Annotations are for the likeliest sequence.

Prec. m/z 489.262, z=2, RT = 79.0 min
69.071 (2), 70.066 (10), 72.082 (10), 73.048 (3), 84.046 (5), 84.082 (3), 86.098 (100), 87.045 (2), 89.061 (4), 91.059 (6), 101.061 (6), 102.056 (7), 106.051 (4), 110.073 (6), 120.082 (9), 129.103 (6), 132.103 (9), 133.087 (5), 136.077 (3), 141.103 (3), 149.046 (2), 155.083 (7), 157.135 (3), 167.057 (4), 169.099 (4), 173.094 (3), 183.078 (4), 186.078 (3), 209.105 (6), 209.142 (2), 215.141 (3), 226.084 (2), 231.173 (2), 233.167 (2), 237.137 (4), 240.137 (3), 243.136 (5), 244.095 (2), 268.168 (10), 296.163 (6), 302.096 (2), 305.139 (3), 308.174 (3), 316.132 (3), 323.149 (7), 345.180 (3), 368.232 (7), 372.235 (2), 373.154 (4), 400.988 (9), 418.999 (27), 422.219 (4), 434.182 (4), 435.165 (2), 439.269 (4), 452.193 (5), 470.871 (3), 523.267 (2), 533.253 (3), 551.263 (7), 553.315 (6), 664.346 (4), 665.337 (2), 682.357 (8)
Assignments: 132.103 [y1 +L], 231.173 [y2 +V], 368.232 [y3 +H], 439.269 [y4 +A], 553.315 [y5 +N], 682.357 [y6 +E], 183.078 [b2 +(pyro)-QA], 296.163 [b3 +I], 664.346 [y6-18], 665.337 [y6-17], 84.046 [a1], 155.083 [a2], 268.168 [a3], 209.105 [AH internal], 209.142 [HV-28 internal], 215.141 [IE-28 internal], 226.084 [EN-18 internal], 237.137 [HV internal], 243.136 [IE internal], 244.095 [EN internal], 308.174 [AHV internal], 323.149 [NAH internal], 422.219 [NAHV internal], 452.193 [ENAH internal], 72.082 [immonium V], 86.098 [immonium L/I], 102.056 [immonium E], 110.073 [immonium H]
Possible identities: {"(pyro)-QAIENAHVL": "99%"}
Calculated monoisotopic mass: 976.4978 Da; Matched intensity: 60%; Backbone bonds with an ion: 7 of 8; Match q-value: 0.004; Source protein: Iron-responsive element-binding protein 2 (IREB2, P48200); Protein positions: 735-743; Protein's organism: Homo sapiens; Precursor neutral mass: 976.509 Da; Order not fixed by the main ion series: Q1-A2

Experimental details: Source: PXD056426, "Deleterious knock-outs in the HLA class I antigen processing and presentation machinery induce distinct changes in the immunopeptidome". Organism of origin: Homo sapiens. Experimental condition: strain: HAP1; material: cultured cells; extract: HLA class I immunopeptides (W6/32 immunoprecipitation). Data were acquired on peptides that had not been treated with a protease. Measured on Q Exactive HF (HCD).